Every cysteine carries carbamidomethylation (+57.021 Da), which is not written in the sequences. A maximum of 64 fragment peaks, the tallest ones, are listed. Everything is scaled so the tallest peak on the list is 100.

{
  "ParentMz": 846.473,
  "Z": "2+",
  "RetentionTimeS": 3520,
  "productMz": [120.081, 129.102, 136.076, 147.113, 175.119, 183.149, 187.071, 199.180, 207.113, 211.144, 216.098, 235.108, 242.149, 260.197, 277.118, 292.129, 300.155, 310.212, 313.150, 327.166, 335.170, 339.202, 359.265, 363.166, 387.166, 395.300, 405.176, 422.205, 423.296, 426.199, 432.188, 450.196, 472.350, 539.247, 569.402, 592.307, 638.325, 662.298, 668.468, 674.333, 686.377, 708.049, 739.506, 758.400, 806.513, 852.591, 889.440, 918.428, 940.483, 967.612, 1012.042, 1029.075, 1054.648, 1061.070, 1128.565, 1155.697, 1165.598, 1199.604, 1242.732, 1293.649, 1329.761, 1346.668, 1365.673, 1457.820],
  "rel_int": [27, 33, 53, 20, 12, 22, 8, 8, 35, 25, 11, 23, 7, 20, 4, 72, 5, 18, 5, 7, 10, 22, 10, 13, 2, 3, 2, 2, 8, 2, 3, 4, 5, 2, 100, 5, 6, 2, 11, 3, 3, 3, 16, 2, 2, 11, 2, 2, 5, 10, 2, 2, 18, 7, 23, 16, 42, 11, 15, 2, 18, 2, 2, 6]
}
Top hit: AYGASSTSDLAVPLVLK (0.90)
Modified residues: none; Explained intensity: 72%; Cleavages seen: 15 of 16; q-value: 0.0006
Assigned peaks:
- y1-H2O, 129.102
- imm Y, 136.076
- y1, 147.113
- int. PL-CO, 183.149
- a2, 207.113
- int. PL, 211.144
- int. GAS, 216.098
- b2, 235.108
- y2, 260.197
- b3, 292.129
- int. DLA, 300.155
- int. VPL, 310.212
- a4, 335.170
- y3, 359.265
- b4, 363.166
- a5, 422.205
- int. PLVL, 423.296
- b5-H2O, 432.188
- b5, 450.196
- y4, 472.350
- y5, 569.402
- y6, 668.468
- y7, 739.506
- y8, 852.591
- y9, 967.612
- y10, 1054.648
- y11, 1155.697
- y12, 1242.732
- y13, 1329.761
- y15, 1457.820

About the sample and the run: For digestion, trypsin was used. MS used: Q Exactive HF.